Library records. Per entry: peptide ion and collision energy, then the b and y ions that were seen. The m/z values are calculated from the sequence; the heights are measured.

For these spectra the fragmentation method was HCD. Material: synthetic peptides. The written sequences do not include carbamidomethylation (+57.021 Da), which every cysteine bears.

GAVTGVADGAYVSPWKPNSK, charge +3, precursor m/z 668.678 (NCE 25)
129.07 = 7 b2
147.11 = 2 y1
228.13 = 45 b3
234.14 = 2 y2
329.18 = 42 b4
348.19 = 1 y3
386.20 = 15 b5
428.74 = 5 y7 2+
445.24 = 26 y4
472.25 = 5 y8 2+
485.27 = 12 b6
521.79 = 2 y9 2+
556.31 = 3 b7
573.34 = 4 y5
603.32 = 6 y10 2+
638.84 = 3 y11 2+
667.35 = 20 y12 2+
671.34 = 1 b8
724.86 = 28 y13 2+
728.36 = 1 b9
759.41 = 1 y6
760.38 = 81 y14 2+
799.39 = 1 b10
809.91 = 27 y15 2+
838.43 = 100 y16 2+
856.47 = 15 y7
888.95 = 97 y17 2+
929.46 = 1 b19 2+
938.48 = 7 y18 2+
943.50 = 16 y8
1042.57 = 6 y9
1205.63 = 6 y10
1276.67 = 1 y11
1333.69 = 3 y12
1448.72 = 1 y13
1519.75 = 1 y14

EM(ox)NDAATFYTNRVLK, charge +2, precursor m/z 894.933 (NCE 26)
147.11 = 22 y1
260.20 = 25 y2
277.09 = 32 b2
359.27 = 7 y3
506.16 = 38 b4
577.19 = 11 b5
629.41 = 12 y5
642.36 = 35 y11 2+
648.23 = 12 b6
730.46 = 42 y6
749.28 = 8 b7
756.89 = 34 y13 2+
765.34 = 10 b13 2+
821.88 = 10 b14 2+
830.41 = 11 y14 2+
893.52 = 72 y7
1040.59 = 55 y8
1141.64 = 100 y9
1212.67 = 58 y10
1283.71 = 45 y11
1398.74 = 12 y12
1512.78 = 11 y13

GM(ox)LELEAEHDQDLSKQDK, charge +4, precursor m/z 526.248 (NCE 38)
147.11 = 60 y1
205.06 = 100 b2
262.14 = 45 y2
303.17 = 14 y5 2+
318.15 = 12 b3
359.71 = 31 y6 2+
390.20 = 42 y3
405.20 = 10 y10 3+
447.19 = 6 b4
471.89 = 10 y12 3+
518.29 = 37 y4
538.76 = 12 y9 2+
552.60 = 6 y14 3+
605.33 = 93 y5
607.29 = 86 y10 2+
671.82 = 13 y11 2+
707.33 = 61 y12 2+
718.41 = 39 y6
771.86 = 50 y13 2+
828.40 = 42 y14 2+
833.44 = 22 y7
892.92 = 19 y15 2+
961.49 = 18 y8
1076.52 = 36 y9
1213.58 = 20 y10

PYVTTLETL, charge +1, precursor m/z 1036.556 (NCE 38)
132.10 = 2 y1
233.15 = 3 y2
261.12 = 100 b2
360.19 = 31 b3
461.24 = 7 b4
562.29 = 2 b5

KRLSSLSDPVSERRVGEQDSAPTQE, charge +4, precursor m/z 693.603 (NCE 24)
148.06 = 30 y1
276.12 = 13 y2
444.25 = 6 b8 2+
474.22 = 8 y4
714.04 = 9 b19 3+
743.05 = 6 b20 3+
766.73 = 100 b21 3+
799.08 = 7 b22 3+
832.76 = 71 b23 3+
875.45 = 54 b24 3+
887.49 = 11 b8
942.96 = 5 y17 2+

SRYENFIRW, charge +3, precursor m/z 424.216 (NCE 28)
205.10 = 6 y1
237.64 = 2 y3 2+
244.14 = 14 b2
268.63 = 4 b4 2+
311.18 = 7 y4 2+
325.65 = 2 b5 2+
361.20 = 100 y2
399.18 = 4 b6 2+
407.20 = 13 b3
474.28 = 89 y3
533.78 = 3 b8 2+
536.25 = 37 b4
592.30 = 1 y8 2+
621.35 = 35 y4
650.29 = 59 b5
735.39 = 8 y5
797.36 = 12 b6
910.44 = 1 b7

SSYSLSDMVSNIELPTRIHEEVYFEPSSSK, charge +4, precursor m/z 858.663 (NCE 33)
147.11 = 16 y1
175.07 = 18 b2
234.14 = 7 y2
321.18 = 4 y3
338.13 = 16 b3
408.21 = 6 y4
425.17 = 17 b4
505.26 = 100 y5
538.25 = 5 b5
634.30 = 26 y6
781.37 = 17 y7
821.41 = 7 y21 3+
854.43 = 14 y22 3+
944.44 = 25 y8
953.47 = 51 y16 2+
1010.01 = 22 y17 2+
1074.53 = 41 y18 2+
1131.08 = 13 y19 2+
1188.10 = 17 y20 2+
1231.61 = 47 y21 2+
1281.15 = 8 y22 2+

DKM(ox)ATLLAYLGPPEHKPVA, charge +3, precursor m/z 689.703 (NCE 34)
189.12 = 5 y2
244.13 = 33 b2
276.17 = 4 y5 2+
286.18 = 45 y3
338.67 = 2 b6 2+
389.22 = 24 y7 2+
391.16 = 8 b3
395.21 = 20 b7 2+
414.27 = 27 y4
430.73 = 22 b8 2+
437.74 = 100 y8 2+
462.20 = 12 b4
466.25 = 45 y9 2+
512.26 = 5 b9 2+
522.80 = 10 y10 2+
551.33 = 17 y5
563.25 = 8 b5
604.33 = 6 y11 2+
639.85 = 4 y12 2+
676.33 = 24 b6
680.37 = 6 y6
696.39 = 2 y13 2+
777.43 = 36 y7
789.42 = 19 b7
803.45 = 3 y15 2+
860.45 = 56 b8
874.48 = 57 y8
931.50 = 49 y9
1023.52 = 22 b9
1044.58 = 13 y10
1136.60 = 2 b10
1193.62 = 3 b11
1207.65 = 9 y11
1278.68 = 4 y12